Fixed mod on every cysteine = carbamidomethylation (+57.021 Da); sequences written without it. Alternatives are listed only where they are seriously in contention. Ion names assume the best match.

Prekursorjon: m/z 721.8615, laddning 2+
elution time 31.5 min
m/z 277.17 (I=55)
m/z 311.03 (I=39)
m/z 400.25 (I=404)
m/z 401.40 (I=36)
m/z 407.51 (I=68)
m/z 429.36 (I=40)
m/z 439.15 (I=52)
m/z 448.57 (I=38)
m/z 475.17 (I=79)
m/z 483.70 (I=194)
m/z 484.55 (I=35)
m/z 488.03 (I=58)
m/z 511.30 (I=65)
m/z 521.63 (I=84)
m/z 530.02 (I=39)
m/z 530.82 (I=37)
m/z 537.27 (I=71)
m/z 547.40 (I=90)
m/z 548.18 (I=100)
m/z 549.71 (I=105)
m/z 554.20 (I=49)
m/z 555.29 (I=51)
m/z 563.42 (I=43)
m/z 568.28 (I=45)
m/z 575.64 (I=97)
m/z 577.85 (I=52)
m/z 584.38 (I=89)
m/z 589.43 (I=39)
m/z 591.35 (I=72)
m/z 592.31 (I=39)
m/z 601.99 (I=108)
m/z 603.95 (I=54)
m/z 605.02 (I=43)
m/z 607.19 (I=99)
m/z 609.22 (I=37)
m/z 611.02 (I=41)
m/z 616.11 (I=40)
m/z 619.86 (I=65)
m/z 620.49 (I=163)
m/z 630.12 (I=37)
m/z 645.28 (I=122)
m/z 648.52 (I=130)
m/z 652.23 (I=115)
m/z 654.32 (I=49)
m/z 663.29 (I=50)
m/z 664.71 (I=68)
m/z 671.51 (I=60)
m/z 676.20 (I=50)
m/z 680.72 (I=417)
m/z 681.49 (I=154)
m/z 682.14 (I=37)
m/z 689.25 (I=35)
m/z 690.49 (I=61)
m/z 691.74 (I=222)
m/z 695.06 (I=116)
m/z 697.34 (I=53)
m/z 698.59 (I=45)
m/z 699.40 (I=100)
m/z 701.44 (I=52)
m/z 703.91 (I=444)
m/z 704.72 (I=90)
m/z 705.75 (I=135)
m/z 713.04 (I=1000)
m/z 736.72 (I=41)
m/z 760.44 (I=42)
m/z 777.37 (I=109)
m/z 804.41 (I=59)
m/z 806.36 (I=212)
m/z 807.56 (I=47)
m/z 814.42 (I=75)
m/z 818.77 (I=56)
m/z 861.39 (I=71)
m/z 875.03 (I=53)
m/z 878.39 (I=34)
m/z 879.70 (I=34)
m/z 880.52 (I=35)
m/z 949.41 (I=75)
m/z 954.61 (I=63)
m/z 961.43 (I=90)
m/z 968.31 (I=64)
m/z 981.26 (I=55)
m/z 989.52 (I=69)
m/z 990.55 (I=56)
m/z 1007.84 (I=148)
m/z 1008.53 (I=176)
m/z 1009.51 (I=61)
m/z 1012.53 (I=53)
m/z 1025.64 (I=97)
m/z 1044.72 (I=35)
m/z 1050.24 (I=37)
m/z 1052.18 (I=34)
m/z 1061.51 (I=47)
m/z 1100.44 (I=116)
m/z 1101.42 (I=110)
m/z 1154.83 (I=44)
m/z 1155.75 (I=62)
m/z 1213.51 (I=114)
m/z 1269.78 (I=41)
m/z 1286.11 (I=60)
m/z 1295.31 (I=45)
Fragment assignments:
m/z 713.04: p-H2O++
m/z 400.25: y3
m/z 806.36: y7
m/z 1100.44: y9
m/z 1213.51: y10
m/z 777.37: b7-H2O
m/z 607.19: y10++
m/z 547.40: y4
m/z 609.22: a5
m/z 401.40: y3 isotope
m/z 878.39: b8-H2O
Candidate sequences:
- QTLM(+15.99)FSATFPQR (confidence 98%)
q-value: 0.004; Source protein: Probable eukaryotic initiation factor 4A (Tb09.211.3510, Q38DF6); Location: 473-484; Protein's organism: Trypanosoma brucei; Precursor neutral mass: 1441.708 Da; Stretches of unproven order: Q1-T2, M4-F5, S6-T8, P10-R12

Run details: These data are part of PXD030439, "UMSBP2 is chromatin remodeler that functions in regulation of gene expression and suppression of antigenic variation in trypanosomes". Derived from Trypanosoma brucei. Recorded for this sample: material: cell lysate; treatment: affinity pull-down with TbUMSBP2 bait; extract: high-salt eluate, SDS-PAGE gel band, tryptic digest. Digested with trypsin. Tandem mass spectra were obtained on LTQ Orbitrap by means of CID fragmentation. MS2 resolution: low (0.5 m/z tolerance).